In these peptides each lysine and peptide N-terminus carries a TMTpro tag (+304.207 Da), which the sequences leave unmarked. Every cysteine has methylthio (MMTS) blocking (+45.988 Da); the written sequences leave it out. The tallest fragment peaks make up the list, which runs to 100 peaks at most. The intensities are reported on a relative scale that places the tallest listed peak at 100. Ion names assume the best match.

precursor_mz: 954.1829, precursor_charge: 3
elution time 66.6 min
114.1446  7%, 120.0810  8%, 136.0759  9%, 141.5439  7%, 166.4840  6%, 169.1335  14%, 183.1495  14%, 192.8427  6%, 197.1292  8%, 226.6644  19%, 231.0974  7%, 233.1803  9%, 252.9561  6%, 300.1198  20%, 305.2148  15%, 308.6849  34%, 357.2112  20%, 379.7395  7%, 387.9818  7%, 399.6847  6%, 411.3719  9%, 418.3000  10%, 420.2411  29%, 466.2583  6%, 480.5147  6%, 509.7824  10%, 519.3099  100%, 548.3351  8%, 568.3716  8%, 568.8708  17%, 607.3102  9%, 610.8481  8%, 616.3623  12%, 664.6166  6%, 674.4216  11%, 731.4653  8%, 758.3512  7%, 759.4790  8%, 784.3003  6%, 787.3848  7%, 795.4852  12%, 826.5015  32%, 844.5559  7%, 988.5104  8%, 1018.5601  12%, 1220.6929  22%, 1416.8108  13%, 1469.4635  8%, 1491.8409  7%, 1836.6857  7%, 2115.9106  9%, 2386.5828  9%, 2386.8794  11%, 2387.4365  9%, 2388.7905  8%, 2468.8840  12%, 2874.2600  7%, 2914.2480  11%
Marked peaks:
  1220.6929 y(8)
  610.8481 y(8)^2+
  1416.8108 y(10)
  420.2411 b(1)
  519.3099 b(2)
  616.3623 b(3)
  826.5015 b(5)
  1018.5601 internal PIKDME
  305.2148 tag ion
Top hit: DVPPLSETEATPVPIKDMEIA, 90%
Mods: only the fixed ones
Theoretical neutral mass: 2859.5437 Da
Precursor mass error: -5.9 ppm
Explained intensity: 34%
Source protein: Microtubule-associated protein 4 (MAP4, P27816)
Protein positions: 575-595

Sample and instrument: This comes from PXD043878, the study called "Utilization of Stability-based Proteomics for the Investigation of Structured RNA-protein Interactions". Sample: Homo sapiens. Peptides were generated by digestion with trypsin. Instrument: Orbitrap Exploris 480; fragmentation: HCD.